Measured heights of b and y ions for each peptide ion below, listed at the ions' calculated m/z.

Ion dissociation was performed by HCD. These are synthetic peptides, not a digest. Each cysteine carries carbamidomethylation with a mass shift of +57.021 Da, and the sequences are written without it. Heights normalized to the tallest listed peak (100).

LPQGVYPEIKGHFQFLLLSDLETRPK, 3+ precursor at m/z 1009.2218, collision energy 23
495.29=67[b5] 658.36=67[b6] 945.50=67[y8] 1184.65=100[y20++] 1266.19=67[y21++]

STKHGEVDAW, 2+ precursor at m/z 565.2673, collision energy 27
189.09=4[b2] 205.10=84[y1] 276.13=37[y2] 317.18=2[b3] 370.19=5[b7++]
391.16=5[y3] 427.70=26[b8++] 463.22=73[b9++] 471.23=4[y8++] 490.23=4[y4]
511.26=3[b5] 521.75=4[y9++] 640.30=15[b6] 676.29=2[y6] 739.37=26[b7]
813.35=10[y7] 854.40=47[b8] 925.44=100[b9] 941.45=7[y8]

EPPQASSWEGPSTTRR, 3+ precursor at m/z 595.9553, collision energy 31
175.12=2[y1] 227.10=3[b2] 387.71=9[y7++] 452.24=2[y8++] 545.28=3[y9++]
588.79=12[y10++] 632.31=40[y11++] 667.83=56[y12++] 731.86=28[y13++] 774.42=2[y7]
780.38=100[y14++]

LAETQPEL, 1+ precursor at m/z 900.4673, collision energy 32
185.13=49[b2] 261.14=8[y2] 314.17=36[b3] 358.20=100[y3] 415.22=26[b4]
486.26=5[y4] 543.28=15[b5] 640.33=2[b6]

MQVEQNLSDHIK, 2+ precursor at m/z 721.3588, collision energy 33
147.11=6[y1] 260.11=100[b2] 260.20=6[y2] 359.17=18[b3] 397.26=20[y3]
477.75=1[y8++] 488.22=4[b4] 512.28=7[y4] 542.28=1[y9++] 591.81=3[y10++]
599.31=18[y5] 655.84=1[y11++] 712.40=10[y6] 826.44=17[y7] 843.40=1[b7]
954.50=13[y8] 1083.54=33[y9] 1182.61=38[y10] 1310.67=1[y11]